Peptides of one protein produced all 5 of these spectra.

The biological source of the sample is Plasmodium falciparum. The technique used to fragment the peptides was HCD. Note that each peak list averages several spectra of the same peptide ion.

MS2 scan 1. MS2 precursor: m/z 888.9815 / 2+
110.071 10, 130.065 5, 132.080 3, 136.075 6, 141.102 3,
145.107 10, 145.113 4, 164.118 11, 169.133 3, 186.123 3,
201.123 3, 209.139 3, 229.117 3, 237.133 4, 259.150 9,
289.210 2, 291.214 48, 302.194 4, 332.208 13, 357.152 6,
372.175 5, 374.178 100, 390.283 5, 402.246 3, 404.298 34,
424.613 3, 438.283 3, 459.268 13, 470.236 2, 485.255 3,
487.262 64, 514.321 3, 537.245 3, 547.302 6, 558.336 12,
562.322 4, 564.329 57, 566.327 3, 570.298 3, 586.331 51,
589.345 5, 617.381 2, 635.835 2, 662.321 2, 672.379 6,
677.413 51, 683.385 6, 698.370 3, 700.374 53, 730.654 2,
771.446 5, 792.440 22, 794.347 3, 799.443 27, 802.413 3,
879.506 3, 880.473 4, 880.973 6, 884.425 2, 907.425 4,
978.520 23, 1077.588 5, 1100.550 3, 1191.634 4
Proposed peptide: (itraq4)-NDLVNVWDIC(cam)LK(itraq4) - almost certain
Assignments: y1 (291.214); y2 (404.298); y3 (564.329); y4 (677.413); y5 (792.440); y6 (978.520); y7 (1077.588); y8 (1191.634); b1 (259.150); b2 (374.178); b3 (487.262); b4 (586.331); b5 (700.374); b6 (799.443); b8 (1100.550); y3-NH3 (547.302); b2-NH3 (357.152); b3-NH3 (470.236); a3 (459.268); a4 (558.336); a5 (672.379); a6 (771.446); p-NH3^2 (880.473); int(DL-CO) (201.123); int(DL) (229.117); intact tag (145.107); p-NH3^2+i (880.973)

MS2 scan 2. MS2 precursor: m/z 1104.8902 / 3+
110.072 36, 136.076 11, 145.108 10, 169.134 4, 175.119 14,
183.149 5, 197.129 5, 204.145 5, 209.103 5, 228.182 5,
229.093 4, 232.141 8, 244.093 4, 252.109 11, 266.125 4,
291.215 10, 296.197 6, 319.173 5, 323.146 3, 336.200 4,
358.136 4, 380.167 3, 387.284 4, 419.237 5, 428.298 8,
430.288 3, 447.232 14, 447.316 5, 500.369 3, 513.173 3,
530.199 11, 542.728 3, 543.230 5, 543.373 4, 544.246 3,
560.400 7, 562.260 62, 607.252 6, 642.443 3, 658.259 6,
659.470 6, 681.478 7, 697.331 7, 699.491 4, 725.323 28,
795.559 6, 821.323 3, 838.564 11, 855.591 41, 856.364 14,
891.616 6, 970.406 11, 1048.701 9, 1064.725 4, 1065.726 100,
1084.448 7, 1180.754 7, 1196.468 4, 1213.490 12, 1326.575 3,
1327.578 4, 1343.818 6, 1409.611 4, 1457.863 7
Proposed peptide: (itraq4)-SSQDYMNNELTYGAHNYDPIPVVLK(itraq4)R - almost certain
Assignments: y1 (175.119); y2 (447.316); y3 (560.400); y4 (659.470); y6 (855.591); y6^2 (428.298); y8 (1065.726); y9 (1180.754); y10 (1343.818); y11 (1457.863); b1 (232.141); b2 (319.173); b3 (447.232); b4 (562.260); b5 (725.323); b6 (856.364); b7 (970.406); b8 (1084.448); b9 (1213.490); b10 (1326.575); y2-NH3 (430.288); y3-NH3 (543.373); y4-NH3 (642.443); y6-NH3 (838.564); y8-NH3 (1048.701); b4-H2O (544.246); b9-NH3 (1196.468); b11-H2O (1409.611); a1 (204.145); a3 (419.237); a5 (697.331); int(PV-CO) (169.134); int(PV) (197.129); int(AH) (209.103); int(NN) (229.093); int(QD) (244.093); int(HN) (252.109); int(GAH) (266.125); int(PVV) (296.197); int(AHN) (323.146); int(NNE) (358.136); int(GAHN) (380.167); int(HNYD) (530.199); int(PVVLK(itraq4)) (681.478); immonium H (110.072); immonium Y (136.076); intact tag (145.108); b10+i (1327.578)

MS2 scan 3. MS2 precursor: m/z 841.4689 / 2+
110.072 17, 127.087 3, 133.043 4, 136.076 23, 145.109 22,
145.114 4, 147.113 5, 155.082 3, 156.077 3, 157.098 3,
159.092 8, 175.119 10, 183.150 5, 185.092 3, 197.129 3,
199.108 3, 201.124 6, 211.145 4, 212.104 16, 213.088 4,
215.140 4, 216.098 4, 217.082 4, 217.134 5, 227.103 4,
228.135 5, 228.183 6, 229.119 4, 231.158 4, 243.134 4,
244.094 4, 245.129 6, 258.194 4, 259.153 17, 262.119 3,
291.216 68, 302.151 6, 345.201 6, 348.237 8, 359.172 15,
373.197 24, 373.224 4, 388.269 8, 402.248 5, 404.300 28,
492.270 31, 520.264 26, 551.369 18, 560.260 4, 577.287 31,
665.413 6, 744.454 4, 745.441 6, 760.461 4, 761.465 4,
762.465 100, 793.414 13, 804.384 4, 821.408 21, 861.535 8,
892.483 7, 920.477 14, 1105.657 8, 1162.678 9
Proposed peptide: (itraq4)-NNFGPFVPNFLK(itraq4) - almost certain
Assignments: y1 (291.216); y2 (404.300); y3 (551.369); y4 (665.413); y5 (762.465); y6 (861.535); y8 (1105.657); y9 (1162.678); b1 (259.153); b2 (373.197); b3 (520.264); b4 (577.287); b6 (821.408); b7 (920.477); y5-NH3 (745.441); b4-NH3 (560.260); b6-NH3 (804.384); a1 (231.158); a2 (345.201); a3 (492.270); a6 (793.414); a7 (892.483); int(GP-CO) (127.087); int(GP) (155.082); int(VP) (197.129); int(PN) (212.104); int(PF-CO) (217.134); int(PF) (245.129); int(NF) (262.119); int(FGP) (302.151); int(PNF) (359.172); intact tag (145.109)

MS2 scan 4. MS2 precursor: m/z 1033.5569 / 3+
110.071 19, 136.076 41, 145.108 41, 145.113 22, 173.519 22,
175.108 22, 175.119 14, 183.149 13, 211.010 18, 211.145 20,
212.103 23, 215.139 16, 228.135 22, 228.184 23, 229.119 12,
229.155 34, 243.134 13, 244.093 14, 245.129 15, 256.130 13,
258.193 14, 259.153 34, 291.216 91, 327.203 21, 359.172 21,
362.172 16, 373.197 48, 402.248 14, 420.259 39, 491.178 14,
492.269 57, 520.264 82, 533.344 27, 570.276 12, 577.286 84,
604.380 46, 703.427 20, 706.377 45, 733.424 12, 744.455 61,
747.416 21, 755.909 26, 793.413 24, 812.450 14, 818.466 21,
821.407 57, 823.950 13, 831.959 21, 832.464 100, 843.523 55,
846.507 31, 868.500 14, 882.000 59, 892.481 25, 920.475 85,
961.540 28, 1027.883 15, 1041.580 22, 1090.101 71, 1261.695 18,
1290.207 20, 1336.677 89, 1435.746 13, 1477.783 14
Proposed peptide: (itraq4)-NNFGPFVPNFLK(itraq4)VPYDDLEALEK(itraq4) - almost certain
Assignments: y1 (291.216); y2 (420.259); y3 (533.344); y4 (604.380); y5 (733.424); y6 (846.507); y7 (961.540); y10 (1336.677); y11 (1435.746); y15^2 (1041.580); y16^2 (1090.101); y19^2 (1261.695); y20^2 (1290.207); b1 (259.153); b2 (373.197); b3 (520.264); b4 (577.286); b6 (821.407); b7 (920.475); b12^2 (832.464); b13^2 (882.000); y2-H2O (402.248); b12-NH3^2 (823.950); a3 (492.269); a6 (793.413); a7 (892.481); p-NH3^3 (1027.883); int(PN) (212.103); int(LE-CO) (215.139); int(DL) (229.119); int(LE) (243.134); int(PF) (245.129); int(PNF) (359.172); int(PYDD) (491.178); int(PNFLK(itraq4)) (744.455); int(PNFLK(itraq4)V) (843.523); immonium Y (136.076); intact tag (145.108)

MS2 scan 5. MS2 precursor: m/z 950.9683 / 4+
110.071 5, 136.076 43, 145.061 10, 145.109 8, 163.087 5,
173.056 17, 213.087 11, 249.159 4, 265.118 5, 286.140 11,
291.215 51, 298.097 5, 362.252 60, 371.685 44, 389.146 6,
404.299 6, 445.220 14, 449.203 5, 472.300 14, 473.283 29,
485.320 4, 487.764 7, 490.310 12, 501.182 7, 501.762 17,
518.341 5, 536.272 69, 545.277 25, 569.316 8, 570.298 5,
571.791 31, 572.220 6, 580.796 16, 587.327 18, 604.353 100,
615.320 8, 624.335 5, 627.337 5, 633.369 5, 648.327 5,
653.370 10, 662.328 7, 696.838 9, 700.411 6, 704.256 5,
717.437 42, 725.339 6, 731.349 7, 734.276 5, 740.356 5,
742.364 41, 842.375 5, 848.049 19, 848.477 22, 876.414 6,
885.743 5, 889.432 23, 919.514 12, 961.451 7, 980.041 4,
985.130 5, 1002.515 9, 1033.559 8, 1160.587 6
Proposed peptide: (itraq4)-RYYDFLSAYSSVNQGHC(cam)HPDILNAMINQAK(itraq4) - almost certain
Assignments: y1 (291.215); y2 (362.252); y3 (490.310); y4 (604.353); y5 (717.437); y6 (848.477); y7 (919.514); y8 (1033.559); b3 (627.337); b4 (742.364); b4^2 (371.685); b5 (889.432); b5^2 (445.220); b6 (1002.515); b6^2 (501.762); b7^2 (545.277); b8 (1160.587); b8^2 (580.796); b9^2 (662.328); b20^3 (848.049); b21^3 (885.743); b23^3 (961.451); b24^3 (985.130); y3-H2O (472.300); y3-NH3 (473.283); y4-NH3 (587.327); y5-NH3 (700.411); b4-NH3 (725.339); b7-H2O^2 (536.272); b8-H2O^2 (571.791); b10-H2O^2 (696.838); b11-H2O^2 (740.356); int(PD) (213.087); int(HC(cam)) (298.097); int(PDILNA) (624.335); immonium H (110.071); immonium Y (136.076); intact tag (145.109)

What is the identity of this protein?
Ornithine aminotransferase (OAT, Q6LFH8).

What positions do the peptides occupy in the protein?
SSQDYMNNELTYGAHNYDPIPVVLKR (9-34), RYYDFLSAYSSVNQGHCHPDILNAMINQAK (47-76), NNFGPFVPNFLK (165-176), NNFGPFVPNFLKVPYDDLEALEK (165-187), NDLVNVWDICLK (356-367).

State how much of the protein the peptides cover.
Out of 414 residues, 91; that is 22%.